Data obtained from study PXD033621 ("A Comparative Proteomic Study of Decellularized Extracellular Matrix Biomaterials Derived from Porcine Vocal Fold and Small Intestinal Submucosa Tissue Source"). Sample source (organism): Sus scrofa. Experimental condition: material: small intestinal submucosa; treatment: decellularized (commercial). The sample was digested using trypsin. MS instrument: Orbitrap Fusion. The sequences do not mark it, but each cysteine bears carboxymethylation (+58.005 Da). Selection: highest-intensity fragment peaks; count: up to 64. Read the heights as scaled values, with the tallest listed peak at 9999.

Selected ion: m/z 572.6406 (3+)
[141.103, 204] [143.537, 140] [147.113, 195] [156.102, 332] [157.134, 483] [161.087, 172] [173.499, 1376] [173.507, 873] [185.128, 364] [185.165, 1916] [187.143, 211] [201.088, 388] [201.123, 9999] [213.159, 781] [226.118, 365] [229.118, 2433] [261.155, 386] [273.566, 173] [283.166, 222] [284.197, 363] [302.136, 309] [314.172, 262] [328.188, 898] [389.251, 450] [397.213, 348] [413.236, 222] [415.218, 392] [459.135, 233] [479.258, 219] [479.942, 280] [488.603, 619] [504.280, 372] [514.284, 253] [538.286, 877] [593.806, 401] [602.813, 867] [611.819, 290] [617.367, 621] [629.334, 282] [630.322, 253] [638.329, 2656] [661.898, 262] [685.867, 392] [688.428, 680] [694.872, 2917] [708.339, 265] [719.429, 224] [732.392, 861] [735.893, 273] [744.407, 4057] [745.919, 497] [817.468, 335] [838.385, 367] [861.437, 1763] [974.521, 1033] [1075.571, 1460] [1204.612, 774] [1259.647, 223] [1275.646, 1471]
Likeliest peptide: DIVIAETLEDLDKNK (0.99)
Calculated mass: 1714.8989 Da | Precursor mass error: +0.6 ppm | Share of listed intensity explained: 81% | Cleavages seen: 13 of 14 | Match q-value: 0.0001
Peak assignments: 147.11 -> y(1) | 157.13 -> int. IA-28 | 185.13 -> int. IA | 185.17 -> int. IV-28 | 201.09 -> int. AE | 201.12 -> a(2) | 213.16 -> int. IV | 229.12 -> b(2) | 261.16 -> y(2) | 284.20 -> int. VIA | 302.14 -> int. AET | 314.17 -> int. IAE | 328.19 -> b(3) | 389.25 -> y(3) | 415.22 -> int. IAET | 479.26 -> y(8)-17^2 | 504.28 -> y(4) | 538.29 -> y(9)^2 | 593.81 -> y(10)-18^2 | 602.81 -> y(10)^2 | 617.37 -> y(5) | 638.33 -> y(11)^2 | 685.87 -> y(12)-18^2 | 694.87 -> y(12)^2 | 732.39 -> y(6) | 735.89 -> y(13)-17^2 | 744.41 -> y(13)^2 | 861.44 -> y(7) | 974.52 -> y(8) | 1075.57 -> y(9) | 1204.61 -> y(10) | 1275.65 -> y(11)